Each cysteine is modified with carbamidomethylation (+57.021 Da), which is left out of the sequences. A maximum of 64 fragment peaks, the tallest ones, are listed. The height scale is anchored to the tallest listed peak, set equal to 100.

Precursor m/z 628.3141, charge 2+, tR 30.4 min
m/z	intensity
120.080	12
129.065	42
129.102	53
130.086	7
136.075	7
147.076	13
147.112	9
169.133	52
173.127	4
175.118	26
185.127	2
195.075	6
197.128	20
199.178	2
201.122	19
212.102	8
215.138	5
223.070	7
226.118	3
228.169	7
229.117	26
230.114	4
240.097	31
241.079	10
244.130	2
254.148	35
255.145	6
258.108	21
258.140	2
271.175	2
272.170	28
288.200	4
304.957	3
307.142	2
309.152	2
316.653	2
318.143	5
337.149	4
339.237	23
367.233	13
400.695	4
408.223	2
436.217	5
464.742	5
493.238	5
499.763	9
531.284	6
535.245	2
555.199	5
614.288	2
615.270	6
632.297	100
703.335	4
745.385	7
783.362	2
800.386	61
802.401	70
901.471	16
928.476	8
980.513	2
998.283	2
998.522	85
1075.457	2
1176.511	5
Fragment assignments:
ion	m/z
y1+	175.118
y5+	535.245
y6+	632.297
y6++	316.653
y7+	745.385
y8+	802.401
y9+	901.471
y10+	998.522
y10++	499.763
b2+	258.108
y6-H2O+	614.288
y6-NH3+	615.270
y10-H2O+	980.513
b2-H2O+	240.097
b2-NH3+	241.079
b3-H2O+	337.149
b4-H2O+	436.217
b5-H2O+	493.238
a2+	230.114
int PV-CO	169.133
int PV	197.128
int QP	226.118
int PVG	254.148
int PVGL	367.233
Assignment: EQPVGLPSSGER
Estimated confidence: 99%
Mods: none; Calculated mass: 1254.6204 Da; Mass error: -5.4 ppm; Backbone bonds with an ion: 7 of 11; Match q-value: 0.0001; Protein: RNA polymerase II subunit A C-terminal domain phosphatase (Ctdp1, Q7TSG2); Protein's organism: Mus musculus; Measured neutral mass: 1254.614 Da; Stretches of unproven order: E1-Q2, S8-E11

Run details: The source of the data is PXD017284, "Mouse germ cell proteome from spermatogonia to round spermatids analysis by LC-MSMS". The sample comes from Mus musculus. Proteolysis was carried out with trypsin. Which instrument and fragmentation? Q Exactive HF and HCD.